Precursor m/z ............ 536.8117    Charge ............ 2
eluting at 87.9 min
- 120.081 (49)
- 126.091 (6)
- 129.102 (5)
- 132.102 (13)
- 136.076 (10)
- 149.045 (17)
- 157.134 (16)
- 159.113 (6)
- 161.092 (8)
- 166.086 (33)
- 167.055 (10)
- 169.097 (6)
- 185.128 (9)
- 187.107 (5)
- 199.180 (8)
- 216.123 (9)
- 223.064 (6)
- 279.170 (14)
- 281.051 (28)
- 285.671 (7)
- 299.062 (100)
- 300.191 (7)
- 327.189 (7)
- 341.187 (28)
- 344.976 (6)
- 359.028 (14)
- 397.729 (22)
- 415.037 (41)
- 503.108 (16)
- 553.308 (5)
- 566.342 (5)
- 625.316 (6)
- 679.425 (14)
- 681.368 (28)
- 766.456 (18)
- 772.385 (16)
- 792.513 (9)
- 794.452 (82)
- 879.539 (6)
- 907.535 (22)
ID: DPARIQLIF [95%]
Mods: none | Calculated monoisotopic mass: 1071.6077 Da | Bond coverage: 4 of 8 | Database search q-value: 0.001 | Residues whose order the peaks leave open: D1-I5
Identified fragments: 166.086 [y1+]; 279.170 [y2+]; 553.308 [b5+]; 681.368 [b6+]; 341.187 [b6++]; 794.452 [b7+]; 397.729 [b7++]; 907.535 [b8+]; 766.456 [a7+]; 879.539 [a8+]; 566.342 [internal-PARIQ]; 679.425 [internal-PARIQL]; 120.081 [imm F]

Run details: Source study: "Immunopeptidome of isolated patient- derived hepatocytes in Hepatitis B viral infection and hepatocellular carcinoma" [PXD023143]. The sample was prepared from Homo sapiens. Sample details: extract: HLA-I bound peptides (immunoprecipitation). No protease step here; the peptides were measured undigested. MS/MS on Orbitrap Fusion Lumos, fragmentation by HCD.